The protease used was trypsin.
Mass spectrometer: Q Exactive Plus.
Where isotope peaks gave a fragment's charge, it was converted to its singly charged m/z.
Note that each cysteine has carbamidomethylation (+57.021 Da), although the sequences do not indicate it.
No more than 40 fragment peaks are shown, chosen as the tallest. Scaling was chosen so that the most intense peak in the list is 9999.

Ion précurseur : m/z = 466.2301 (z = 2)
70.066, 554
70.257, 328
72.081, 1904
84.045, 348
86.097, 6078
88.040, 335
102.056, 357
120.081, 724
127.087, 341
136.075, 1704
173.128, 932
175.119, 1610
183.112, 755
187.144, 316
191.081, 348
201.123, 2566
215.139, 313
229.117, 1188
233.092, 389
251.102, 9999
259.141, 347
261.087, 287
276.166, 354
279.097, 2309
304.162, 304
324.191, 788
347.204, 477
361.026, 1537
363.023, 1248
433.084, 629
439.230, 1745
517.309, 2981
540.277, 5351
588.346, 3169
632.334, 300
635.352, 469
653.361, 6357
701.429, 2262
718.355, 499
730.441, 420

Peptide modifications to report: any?
No, there is none to report.

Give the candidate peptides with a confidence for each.
DYLTYTR
Chance of being right: 0.99
Lower-ranked matches: none in contention

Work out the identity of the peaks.
86.097 [imm. L/I] | 88.040 [a1] | 136.075 [imm. Y] | 175.119 [y1] | 187.144 [internal LT-28] | 215.139 [internal LT] | 251.102 [a2] | 259.141 [y2-17] | 261.087 [b2-18] | 276.166 [y2] | 279.097 [b2] | 439.230 [y3] | 540.277 [y4] | 635.352 [y5-18] | 653.361 [y5]

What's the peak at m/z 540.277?
m/z 540.277 is due to y4, that is, the last 4 residues (TYTR), charge 1+.

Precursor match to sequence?
Computed m/z 466.2296, giving +1.0 ppm error.

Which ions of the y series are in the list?
y1, y2, y3, y4 and y5.

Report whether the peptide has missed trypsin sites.
No site was missed.